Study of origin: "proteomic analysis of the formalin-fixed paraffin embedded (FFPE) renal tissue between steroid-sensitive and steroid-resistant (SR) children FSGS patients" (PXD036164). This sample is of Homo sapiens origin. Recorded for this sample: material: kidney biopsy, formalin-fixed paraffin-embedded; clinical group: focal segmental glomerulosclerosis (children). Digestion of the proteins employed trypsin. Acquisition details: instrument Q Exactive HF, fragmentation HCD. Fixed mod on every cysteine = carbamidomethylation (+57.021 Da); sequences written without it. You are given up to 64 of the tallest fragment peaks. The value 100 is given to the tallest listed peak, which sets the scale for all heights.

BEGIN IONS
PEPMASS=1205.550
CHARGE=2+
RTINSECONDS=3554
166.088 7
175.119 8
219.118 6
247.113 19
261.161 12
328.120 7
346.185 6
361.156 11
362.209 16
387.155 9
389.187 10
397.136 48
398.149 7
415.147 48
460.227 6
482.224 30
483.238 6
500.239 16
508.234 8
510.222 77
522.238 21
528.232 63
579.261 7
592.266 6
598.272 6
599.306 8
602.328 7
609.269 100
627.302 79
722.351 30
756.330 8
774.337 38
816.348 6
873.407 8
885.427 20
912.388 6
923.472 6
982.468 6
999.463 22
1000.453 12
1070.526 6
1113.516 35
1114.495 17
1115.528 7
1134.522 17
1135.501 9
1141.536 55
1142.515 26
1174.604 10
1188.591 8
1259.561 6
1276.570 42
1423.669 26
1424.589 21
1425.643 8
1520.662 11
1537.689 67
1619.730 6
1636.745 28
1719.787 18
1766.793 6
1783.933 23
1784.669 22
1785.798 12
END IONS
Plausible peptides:
* [Gln->pyro-Glu]-QTDSLVM[Oxidation]VNFYNNYISCTNK | almost certain, 99%
Elemental formula: C104H156N26O36S2
Calculated mass: 2409.0617 Da
Bonds covered: 15 of 19
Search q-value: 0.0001
Source protein: Dipeptidase 1 (DPEP1, P16444)
Species: Homo sapiens
Peak identities:
y(2): 261.161
y(3): 362.209
y(4): 522.238
y(5): 609.269
y(6): 722.351
y(7): 885.427
y(8): 999.463
y(9): 1113.516
y(10): 1276.570
y(12): 1537.689
y(13): 1636.745
b(3): 328.120
b(4): 415.147
b(5): 528.232
b(6): 627.302
b(7): 774.337
b(8): 873.407
b(10): 1134.522
y(10)-NH3: 1259.561
y(12)-NH3: 1520.662
y(13)-NH3: 1619.730
y(14)-CH4SO: 1719.787
b(4)-H2O: 397.136
b(5)-H2O: 510.222
b(7)-H2O: 756.330
b(10)-CH4SO: 1070.526
a(4): 387.155
a(5): 500.239
a(6): 599.306
internal-VM[Oxidation]-CO: 219.118
internal-VM[Oxidation]: 247.113
internal-M[Oxidation]VN: 361.156
internal-VM[Oxidation]VN: 460.227